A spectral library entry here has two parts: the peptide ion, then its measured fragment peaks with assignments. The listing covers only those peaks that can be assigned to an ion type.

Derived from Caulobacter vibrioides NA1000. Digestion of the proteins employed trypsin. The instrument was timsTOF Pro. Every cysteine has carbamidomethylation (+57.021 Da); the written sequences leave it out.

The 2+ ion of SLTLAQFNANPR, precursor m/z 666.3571
272.172=235 <y2>
302.174=309 <b3>
386.215=82 <y3>
397.245=426 <b4-H2O>
415.249=73 <b4>
457.247=89 <y4>
458.296=72 <a5>
468.282=138 <b5-H2O>
486.291=127 <b5>
571.291=414 <y5>
622.839=60 <y11++>
657.343=167 <parent-H2O++>
718.360=776 <y6>
761.416=104 <b7>
829.396=64 <y7-NH3>
846.419=585 <y7>
917.452=999 <y8>
1013.534=63 <y9-NH3>
1030.548=290 <y9>
1131.587=710 <y10>
1226.684=201 <y11-H2O>
Assignment confidence: 99%

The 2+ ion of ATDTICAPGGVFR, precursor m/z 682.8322
288.119=67 <b3>
371.157=223 <b4-H2O>
389.169=267 <b4>
484.238=119 <b5-H2O>
502.246=106 <b5>
596.798=27 <y11++>
632.348=839 <y6>
644.272=45 <b6-H2O>
673.823=89 <parent-H2O++>
703.386=506 <y7>
733.312=92 <b7>
846.401=25 <y8-NH3>
863.416=999 <y8>
976.500=262 <y9>
1077.545=65 <y10>
1364.654=393 <parent>
Assignment confidence: 99%